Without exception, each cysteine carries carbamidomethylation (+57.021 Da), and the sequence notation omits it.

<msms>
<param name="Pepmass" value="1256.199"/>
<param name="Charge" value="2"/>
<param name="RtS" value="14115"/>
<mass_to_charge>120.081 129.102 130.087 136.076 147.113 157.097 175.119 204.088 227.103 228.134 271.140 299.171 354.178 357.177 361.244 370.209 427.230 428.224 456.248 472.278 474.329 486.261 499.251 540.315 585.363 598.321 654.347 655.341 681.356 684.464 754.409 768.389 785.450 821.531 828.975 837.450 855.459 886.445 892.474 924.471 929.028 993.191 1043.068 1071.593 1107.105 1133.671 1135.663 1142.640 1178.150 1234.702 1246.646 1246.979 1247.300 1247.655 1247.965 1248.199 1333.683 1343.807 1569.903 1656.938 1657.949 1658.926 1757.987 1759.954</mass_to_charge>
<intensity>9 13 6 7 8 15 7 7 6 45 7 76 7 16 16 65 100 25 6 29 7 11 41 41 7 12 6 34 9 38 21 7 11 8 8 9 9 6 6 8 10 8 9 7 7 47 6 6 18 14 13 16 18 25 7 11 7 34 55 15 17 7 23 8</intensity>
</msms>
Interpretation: [+43.0058]-IAAAGLDVTSPEPLPTNHPLLTLK
Confidence: 99%
Intensity explained: 70%
From protein: Glyoxylate reductase/hydroxypyruvate reductase (GRHPR, Q9UBQ7)
Location: 263-286
Precursor neutral mass: 2510.383 Da
Order not fixed by the main ion series: P11-E12, P13-L14, P15-N17, P19-L20, T22-L23
Fragment assignments:
147.11  y1
361.24  y3
474.33  y4
684.46  y6
821.53  y7
1133.67  y10
1343.81  y12
1569.90  y14
785.45  y14++
1656.94  y15
828.98  y15++
1757.99  y16
929.03  y17++
1071.59  y20++
1107.11  y21++
1142.64  y22++
1178.15  y23++
157.10  b1
228.13  b2
299.17  b3
370.21  b4
427.23  b5
540.32  b6
655.34  b7
754.41  b8
855.46  b9
130.09  y1-NH3
837.45  b9-H2O
924.47  b10-H2O
129.10  a1
227.10  PE internal
271.14  AAAG internal
357.18  AGLD internal
1657.95  y15 13C

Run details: organism=Homo sapiens. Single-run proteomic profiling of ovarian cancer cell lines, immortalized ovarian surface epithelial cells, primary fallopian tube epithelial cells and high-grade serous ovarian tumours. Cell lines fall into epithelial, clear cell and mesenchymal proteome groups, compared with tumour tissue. Recorded for this sample: material: cell line; strain: KURAMOCHI. The digest was prepared with trypsin. MS/MS fragmentation: HCD.